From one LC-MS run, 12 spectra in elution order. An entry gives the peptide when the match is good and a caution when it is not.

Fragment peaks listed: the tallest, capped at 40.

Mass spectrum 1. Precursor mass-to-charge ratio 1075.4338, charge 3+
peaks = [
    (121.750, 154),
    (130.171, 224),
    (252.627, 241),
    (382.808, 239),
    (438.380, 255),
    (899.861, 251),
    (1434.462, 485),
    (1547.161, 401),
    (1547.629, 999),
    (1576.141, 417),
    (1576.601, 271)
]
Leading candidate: no reliable match

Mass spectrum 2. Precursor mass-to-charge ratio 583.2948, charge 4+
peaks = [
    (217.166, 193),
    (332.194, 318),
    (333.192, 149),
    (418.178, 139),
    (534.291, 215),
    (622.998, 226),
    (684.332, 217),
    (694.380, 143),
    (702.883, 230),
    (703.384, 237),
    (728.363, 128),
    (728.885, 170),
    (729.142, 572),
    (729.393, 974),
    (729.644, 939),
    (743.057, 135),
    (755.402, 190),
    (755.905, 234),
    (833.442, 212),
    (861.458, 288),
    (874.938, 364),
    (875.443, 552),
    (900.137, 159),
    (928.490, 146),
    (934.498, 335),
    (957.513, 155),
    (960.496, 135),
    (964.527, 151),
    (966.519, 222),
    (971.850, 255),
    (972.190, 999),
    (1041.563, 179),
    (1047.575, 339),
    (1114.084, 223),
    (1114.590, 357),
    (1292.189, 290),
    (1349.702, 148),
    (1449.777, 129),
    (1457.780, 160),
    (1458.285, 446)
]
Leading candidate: unidentified

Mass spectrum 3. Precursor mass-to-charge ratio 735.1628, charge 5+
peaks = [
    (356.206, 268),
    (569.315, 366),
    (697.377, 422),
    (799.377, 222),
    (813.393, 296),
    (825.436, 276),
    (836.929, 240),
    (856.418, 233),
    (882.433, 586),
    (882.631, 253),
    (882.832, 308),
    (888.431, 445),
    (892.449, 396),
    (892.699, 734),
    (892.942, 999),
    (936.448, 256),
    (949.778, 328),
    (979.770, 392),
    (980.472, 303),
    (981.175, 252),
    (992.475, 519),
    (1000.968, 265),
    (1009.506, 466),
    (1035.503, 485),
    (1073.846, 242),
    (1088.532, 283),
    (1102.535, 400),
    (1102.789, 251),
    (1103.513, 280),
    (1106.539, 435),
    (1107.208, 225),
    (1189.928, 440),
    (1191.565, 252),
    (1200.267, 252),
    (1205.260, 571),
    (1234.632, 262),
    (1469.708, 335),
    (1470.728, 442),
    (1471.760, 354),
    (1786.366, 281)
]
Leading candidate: no peptide assigned

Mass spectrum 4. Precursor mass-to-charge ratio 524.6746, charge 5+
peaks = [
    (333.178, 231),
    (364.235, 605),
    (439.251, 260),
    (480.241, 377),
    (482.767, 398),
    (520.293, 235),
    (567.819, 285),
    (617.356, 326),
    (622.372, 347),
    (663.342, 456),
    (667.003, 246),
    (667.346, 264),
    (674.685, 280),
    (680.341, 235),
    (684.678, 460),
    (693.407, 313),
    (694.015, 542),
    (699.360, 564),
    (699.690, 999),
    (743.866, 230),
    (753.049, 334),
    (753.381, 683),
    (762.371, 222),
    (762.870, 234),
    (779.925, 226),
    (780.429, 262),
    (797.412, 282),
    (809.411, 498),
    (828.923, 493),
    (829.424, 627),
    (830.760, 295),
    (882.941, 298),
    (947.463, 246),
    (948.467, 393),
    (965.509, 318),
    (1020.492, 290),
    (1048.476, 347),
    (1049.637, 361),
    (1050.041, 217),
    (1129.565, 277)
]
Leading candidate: FAKMPDEPEEPVVAVSSPAVPPPTK
Assignment confidence: 0.90
Organism: Homo sapiens
Labelled peaks: 622.372: z6, 693.407: z7, 439.251: z9^2, 482.767: z10^2, 567.819: z12^2, 617.356: z13^2, 364.235: c3, 743.866: c13^2, 828.923: c15^2, 829.424: c15^2 13C

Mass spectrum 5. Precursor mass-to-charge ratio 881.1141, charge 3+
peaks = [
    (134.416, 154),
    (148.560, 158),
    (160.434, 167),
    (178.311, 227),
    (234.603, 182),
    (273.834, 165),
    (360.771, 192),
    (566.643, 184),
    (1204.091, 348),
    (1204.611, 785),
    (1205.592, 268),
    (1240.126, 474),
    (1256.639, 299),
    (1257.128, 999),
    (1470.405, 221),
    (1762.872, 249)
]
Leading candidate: not identified

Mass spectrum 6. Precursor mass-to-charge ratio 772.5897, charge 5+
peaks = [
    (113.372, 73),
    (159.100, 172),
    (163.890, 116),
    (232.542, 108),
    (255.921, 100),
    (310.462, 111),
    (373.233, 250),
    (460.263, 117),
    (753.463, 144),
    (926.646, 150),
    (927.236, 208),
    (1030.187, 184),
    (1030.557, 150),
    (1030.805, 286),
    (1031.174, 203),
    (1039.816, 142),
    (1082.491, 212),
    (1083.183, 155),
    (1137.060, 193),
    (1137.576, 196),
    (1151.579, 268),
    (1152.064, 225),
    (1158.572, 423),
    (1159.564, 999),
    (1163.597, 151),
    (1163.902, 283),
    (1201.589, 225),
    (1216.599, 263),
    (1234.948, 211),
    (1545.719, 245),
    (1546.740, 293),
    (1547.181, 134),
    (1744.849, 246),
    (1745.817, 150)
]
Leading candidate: no reliable match

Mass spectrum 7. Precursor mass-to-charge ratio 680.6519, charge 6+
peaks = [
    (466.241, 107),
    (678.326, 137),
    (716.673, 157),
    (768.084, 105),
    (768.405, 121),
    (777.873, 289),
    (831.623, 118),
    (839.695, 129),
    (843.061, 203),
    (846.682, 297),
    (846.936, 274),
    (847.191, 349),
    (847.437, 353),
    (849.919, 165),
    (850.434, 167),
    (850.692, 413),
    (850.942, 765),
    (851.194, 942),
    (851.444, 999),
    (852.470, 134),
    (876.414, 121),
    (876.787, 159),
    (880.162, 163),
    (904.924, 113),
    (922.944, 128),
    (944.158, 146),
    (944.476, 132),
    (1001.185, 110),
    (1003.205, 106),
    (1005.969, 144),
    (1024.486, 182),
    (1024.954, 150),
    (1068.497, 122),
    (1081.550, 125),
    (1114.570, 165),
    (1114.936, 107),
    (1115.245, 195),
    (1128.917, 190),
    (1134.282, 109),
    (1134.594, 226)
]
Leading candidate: EYRDAQEFGADVRLMFSNC(cam)YKYNPPDHEVVAMAR
Assignment confidence: 0.60
Labelled peaks: 1024.486: z17^2, 466.241: c3, 777.873: c13^2, 678.326: c17^3

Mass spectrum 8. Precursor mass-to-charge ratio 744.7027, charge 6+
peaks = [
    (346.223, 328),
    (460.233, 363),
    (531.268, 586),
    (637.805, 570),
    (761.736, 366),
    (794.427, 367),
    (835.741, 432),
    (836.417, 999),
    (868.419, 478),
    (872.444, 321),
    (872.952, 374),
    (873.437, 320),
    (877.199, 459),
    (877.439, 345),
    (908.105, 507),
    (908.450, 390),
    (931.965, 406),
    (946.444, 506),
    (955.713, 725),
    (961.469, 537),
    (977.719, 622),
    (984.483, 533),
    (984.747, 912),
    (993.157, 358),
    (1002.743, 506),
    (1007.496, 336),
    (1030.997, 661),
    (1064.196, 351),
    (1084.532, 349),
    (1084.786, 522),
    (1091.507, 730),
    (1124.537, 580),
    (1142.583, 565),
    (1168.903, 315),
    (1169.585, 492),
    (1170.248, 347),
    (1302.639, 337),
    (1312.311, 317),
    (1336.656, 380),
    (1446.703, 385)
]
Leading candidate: HAAYAWPFYKPVDVEALGLHDYC(cam)DIIKHPMDM(ox)STIKSK
Assignment confidence: 0.65
Competing matches: HAAYAWPFYKPVDVEALGLHDYC(cam)DIIKHPM(ox)DMSTIKSK [0.25]
Same sequence; the site is what is uncertain.
Organism: Homo sapiens
Labelled peaks (first sequence): 346.223: z3, 794.427: z7, 637.805: z11^2, 872.444: z15^2, 1091.507: z18^2, 460.233: c4, 531.268: c5, 961.469: c8, 1124.537: c9, 931.965: c16^2, 761.736: c20^3, 1064.196: c27^3, 872.952: z15^2 13C

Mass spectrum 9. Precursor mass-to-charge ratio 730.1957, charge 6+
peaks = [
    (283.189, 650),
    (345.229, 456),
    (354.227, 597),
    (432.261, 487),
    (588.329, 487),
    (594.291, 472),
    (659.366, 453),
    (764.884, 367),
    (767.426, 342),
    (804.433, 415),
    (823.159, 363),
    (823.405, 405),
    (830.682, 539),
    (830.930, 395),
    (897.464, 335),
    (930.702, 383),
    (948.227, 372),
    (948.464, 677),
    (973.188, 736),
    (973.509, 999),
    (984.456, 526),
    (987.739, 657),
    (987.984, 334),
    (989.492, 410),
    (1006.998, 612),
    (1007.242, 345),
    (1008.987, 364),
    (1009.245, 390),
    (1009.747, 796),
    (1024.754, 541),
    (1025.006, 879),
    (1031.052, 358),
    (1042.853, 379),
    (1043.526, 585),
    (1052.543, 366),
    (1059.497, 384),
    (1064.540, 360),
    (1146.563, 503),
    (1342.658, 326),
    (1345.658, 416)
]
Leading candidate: KHAAYAWPFYKPVDVEALGLHDYC(cam)DIIKHPMDM(ox)STIK
Assignment confidence: 0.50
Competing matches: KHAAYAWPFYKPVDVEALGLHDYC(cam)DIIKHPM(ox)DMSTIK [0.35]
Same sequence; the site is what is uncertain.
Organism: Homo sapiens
Labelled peaks (first sequence): 345.229: z3, 432.261: z4, 594.291: z10^2, 764.884: z13^2, 283.189: c2, 354.227: c3, 588.329: c5, 659.366: c6, 804.433: c21^3

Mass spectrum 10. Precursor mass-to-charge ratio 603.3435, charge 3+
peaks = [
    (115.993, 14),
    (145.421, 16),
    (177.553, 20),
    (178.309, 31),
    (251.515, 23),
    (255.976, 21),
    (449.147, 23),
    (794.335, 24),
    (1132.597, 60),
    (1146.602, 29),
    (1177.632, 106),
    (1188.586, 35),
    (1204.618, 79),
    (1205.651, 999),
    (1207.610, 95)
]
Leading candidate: unknown

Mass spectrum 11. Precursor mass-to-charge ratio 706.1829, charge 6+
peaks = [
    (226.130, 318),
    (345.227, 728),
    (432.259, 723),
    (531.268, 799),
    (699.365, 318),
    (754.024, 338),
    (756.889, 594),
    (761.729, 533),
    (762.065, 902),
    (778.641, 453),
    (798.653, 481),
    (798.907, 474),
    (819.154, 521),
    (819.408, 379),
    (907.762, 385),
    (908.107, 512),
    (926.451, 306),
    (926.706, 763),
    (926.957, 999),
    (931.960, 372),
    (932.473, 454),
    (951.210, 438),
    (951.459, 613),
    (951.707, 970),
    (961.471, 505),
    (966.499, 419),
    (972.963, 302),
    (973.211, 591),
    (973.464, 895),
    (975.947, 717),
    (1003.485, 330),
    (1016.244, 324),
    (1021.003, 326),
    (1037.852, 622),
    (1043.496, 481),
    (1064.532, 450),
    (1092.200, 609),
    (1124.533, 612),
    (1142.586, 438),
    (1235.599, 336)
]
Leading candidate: HAAYAWPFYKPVDVEALGLHDYC(cam)DIIKHPMDMSTIK
Assignment confidence: 0.90
Organism: Homo sapiens
Labelled peaks: 345.227: z3, 432.259: z4, 699.365: z12^2, 756.889: z13^2, 975.947: z16^2, 226.130: c2, 531.268: c5, 961.471: c8, 1124.533: c9, 931.960: c16^2, 761.729: c20^3, 907.762: c23^3, 762.065: c20^3 13C

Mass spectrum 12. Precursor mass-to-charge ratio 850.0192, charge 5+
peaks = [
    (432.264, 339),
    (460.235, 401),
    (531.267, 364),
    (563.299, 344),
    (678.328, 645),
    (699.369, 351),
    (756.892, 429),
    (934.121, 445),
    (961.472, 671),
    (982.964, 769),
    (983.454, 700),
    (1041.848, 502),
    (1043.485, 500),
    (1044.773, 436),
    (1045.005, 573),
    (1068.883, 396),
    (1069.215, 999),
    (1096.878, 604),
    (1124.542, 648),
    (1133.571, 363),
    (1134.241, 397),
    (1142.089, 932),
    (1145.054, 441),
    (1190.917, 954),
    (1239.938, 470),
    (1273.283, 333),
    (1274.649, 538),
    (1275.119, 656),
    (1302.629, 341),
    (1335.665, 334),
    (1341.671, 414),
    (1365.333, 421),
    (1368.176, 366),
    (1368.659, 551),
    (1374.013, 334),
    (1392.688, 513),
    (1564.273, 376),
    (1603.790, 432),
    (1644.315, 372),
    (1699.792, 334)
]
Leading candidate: HAAYAWPFYK(me)PVDVEALGLHDYC(cam)DIIKHPMDMSTIK
Assignment confidence: 0.60
Competing matches: HAAYAWPFYKPVDVEALGLHDYC(cam)DIIK(me)HPMDMSTIK [0.30]
Same sequence; the site is what is uncertain.
Organism: Homo sapiens
Labelled peaks (first sequence): 432.264: z4, 563.299: z5, 678.328: z6, 1043.485: z9, 699.369: z12^2, 756.892: z13^2, 1335.665: z23^2, 1041.848: z27^3, 460.235: c4, 531.267: c5, 961.472: c8, 1124.542: c9, 1368.176: c23^2, 1068.883: c27^3, 1069.215: c27^3 13C

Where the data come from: Species of origin: Homo sapiens. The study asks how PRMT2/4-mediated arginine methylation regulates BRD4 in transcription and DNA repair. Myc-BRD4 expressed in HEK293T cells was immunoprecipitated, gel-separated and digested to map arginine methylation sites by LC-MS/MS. Protein cleavage by trypsin. These are ETD spectra acquired on Orbitrap Fusion Lumos.